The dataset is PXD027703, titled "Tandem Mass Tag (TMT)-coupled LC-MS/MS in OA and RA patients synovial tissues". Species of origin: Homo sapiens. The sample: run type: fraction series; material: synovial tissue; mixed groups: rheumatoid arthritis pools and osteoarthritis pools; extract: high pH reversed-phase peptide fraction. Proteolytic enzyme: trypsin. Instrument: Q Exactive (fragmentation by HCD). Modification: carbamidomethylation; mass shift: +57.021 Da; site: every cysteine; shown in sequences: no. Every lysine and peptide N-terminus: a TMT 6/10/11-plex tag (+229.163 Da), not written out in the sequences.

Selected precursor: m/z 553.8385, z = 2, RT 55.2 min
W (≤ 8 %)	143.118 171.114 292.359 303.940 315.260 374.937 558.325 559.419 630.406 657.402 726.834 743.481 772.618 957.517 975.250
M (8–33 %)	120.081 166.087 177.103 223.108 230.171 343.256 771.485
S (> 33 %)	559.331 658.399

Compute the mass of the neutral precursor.
It is 1105.662 Da, since (m/z − 1.00728) × 2 gives that value.

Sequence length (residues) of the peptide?
Number of residues: 8.

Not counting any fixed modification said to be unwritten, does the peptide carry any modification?
No modifications to list.

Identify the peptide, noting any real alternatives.
  ITDVIIGF (confidence 99%)

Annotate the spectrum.
166.087 y1, 223.108 y2, 343.256 b1, 559.331 b3, 658.399 b4, 771.485 b5, 315.260 a1, 630.406 a4, 143.118 internal IG-CO, 171.114 internal IG, 120.081 immonium F, 230.171 intact tag

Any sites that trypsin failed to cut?
None present.

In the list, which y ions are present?
y1 and y2.